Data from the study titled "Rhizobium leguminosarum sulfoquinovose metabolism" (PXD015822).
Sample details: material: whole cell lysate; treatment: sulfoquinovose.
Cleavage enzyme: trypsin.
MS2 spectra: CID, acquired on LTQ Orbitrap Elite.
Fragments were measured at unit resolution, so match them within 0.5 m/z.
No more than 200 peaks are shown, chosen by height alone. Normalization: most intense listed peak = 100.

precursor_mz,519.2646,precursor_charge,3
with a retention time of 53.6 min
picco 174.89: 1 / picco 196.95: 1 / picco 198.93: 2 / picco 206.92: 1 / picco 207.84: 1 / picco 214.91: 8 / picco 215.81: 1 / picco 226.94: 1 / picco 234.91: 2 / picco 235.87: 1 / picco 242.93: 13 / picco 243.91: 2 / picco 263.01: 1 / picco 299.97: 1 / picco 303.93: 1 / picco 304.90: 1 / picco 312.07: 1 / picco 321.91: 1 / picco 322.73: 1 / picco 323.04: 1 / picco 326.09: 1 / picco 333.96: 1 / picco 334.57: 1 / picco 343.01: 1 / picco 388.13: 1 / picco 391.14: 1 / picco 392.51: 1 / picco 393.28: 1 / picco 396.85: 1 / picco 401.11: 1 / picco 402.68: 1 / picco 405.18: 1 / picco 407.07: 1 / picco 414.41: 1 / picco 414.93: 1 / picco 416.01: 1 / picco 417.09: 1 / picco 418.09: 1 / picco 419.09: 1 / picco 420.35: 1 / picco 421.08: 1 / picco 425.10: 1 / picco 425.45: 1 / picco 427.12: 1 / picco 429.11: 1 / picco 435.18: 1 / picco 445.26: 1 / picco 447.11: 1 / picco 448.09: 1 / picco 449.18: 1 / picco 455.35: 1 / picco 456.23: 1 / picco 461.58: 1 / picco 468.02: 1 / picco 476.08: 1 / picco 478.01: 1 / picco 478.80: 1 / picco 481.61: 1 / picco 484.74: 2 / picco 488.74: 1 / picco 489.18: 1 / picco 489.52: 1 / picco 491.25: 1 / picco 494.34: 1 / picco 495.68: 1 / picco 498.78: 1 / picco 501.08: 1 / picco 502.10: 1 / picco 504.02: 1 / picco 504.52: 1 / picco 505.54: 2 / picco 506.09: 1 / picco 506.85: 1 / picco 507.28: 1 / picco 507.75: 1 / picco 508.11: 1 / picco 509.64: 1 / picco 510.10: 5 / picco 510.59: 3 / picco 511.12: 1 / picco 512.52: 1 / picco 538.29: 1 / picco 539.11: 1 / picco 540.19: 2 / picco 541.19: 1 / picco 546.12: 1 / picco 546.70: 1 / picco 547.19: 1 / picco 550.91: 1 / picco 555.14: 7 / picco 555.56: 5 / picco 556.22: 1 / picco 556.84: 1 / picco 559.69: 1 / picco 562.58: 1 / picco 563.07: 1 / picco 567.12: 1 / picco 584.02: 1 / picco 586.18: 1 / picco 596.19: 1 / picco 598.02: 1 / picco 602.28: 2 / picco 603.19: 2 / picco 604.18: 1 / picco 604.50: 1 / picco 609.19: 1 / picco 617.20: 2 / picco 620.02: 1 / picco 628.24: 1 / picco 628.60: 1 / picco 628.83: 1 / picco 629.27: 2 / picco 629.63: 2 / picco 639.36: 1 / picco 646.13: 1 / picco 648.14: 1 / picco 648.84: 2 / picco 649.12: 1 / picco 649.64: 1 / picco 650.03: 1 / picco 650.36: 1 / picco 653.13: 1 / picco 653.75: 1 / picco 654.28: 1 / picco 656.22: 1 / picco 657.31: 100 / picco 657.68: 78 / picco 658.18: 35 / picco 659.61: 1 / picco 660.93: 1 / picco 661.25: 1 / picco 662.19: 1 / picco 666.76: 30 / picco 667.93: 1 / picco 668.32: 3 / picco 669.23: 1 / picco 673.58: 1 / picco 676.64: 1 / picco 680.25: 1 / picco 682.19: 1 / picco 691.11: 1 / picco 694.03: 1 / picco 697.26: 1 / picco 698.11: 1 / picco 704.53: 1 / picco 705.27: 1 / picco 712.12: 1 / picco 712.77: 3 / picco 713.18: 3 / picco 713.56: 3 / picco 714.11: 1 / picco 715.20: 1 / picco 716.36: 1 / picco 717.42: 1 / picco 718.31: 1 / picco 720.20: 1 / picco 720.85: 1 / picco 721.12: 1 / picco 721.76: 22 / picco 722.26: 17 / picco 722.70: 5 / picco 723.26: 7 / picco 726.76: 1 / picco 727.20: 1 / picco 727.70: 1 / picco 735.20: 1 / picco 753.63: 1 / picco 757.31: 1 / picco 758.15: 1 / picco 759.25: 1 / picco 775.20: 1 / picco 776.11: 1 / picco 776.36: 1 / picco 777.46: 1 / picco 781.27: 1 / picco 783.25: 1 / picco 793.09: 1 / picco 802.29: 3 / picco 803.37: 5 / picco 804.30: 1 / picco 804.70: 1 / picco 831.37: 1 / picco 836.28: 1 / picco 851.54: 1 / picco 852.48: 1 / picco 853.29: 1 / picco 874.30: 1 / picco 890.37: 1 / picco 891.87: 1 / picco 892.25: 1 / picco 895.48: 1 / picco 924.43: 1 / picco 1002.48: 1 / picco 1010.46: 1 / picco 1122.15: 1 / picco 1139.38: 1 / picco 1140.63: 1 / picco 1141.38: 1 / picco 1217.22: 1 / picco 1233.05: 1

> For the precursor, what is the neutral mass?
That works out to 1554.772 Da: (m/z − 1.00728) × 3.

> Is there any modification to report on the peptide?
No.

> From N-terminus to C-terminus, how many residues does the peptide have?
It has 13 residues.

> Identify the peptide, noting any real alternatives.
IEGFVDNIQDIHR [99%]

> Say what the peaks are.
668.32 -> y5 | 505.54 -> y8 2+ | 555.14 -> y9 2+ | 629.27 -> y10 2+ | 657.31 -> y11 2+ | 721.76 -> y12 2+ | 242.93 -> b2 | 712.77 -> y12-H2O 2+ | 669.23 -> y5 M+1

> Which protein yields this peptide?
Peptide ABC transporter substrate-binding protein (A4A59_30785, A0A154IB20, Rhizobium leguminosarum), residues 506 to 518; it is shared, with other genes numbering 20.

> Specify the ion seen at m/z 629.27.
The peak at m/z 629.27 is assigned to y10 2+, which represents the last 10 residues (FVDNIQDIHR), charge 2+.

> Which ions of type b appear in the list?
b2.